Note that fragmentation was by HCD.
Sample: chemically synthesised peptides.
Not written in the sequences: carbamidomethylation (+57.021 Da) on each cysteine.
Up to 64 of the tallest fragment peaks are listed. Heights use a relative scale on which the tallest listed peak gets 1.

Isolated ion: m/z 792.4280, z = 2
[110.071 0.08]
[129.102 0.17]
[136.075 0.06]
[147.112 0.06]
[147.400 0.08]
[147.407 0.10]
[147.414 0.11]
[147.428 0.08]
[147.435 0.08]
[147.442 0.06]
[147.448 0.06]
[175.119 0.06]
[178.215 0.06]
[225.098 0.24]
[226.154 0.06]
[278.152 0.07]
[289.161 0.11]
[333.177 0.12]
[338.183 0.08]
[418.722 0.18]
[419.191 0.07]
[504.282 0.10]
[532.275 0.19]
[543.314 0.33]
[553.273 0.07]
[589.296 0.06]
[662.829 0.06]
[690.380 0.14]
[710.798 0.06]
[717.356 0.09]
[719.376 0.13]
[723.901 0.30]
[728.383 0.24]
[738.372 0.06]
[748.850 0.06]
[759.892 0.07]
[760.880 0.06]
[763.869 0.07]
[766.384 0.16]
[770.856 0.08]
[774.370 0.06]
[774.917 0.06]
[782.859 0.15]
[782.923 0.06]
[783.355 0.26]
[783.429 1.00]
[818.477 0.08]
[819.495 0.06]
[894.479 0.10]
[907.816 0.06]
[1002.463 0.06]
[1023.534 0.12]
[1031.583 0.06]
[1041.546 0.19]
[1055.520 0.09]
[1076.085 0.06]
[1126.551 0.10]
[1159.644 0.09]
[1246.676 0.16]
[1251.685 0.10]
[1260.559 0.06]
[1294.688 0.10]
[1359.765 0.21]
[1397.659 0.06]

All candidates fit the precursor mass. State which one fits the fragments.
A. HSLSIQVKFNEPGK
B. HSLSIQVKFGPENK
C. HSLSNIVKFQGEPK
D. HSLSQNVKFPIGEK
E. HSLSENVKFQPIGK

The peptide is HSLSQNVKFPIGEK (D).

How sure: very strong, 99%
Peak labels:
immonium H 110.071
y1-H2O 129.102
y1 147.112
b2 225.098
y3 333.177
b3 338.183
y5 543.314
b5 553.273
y6 690.380
b13^2 719.376
y13^2 723.901
b7 766.384
parent-H2O^2 783.429
y7 818.477
b8 894.479
b9-H2O 1023.534
y9 1031.583
b9 1041.546
y10 1159.644
y11 1246.676
b11 1251.685
y12 1359.765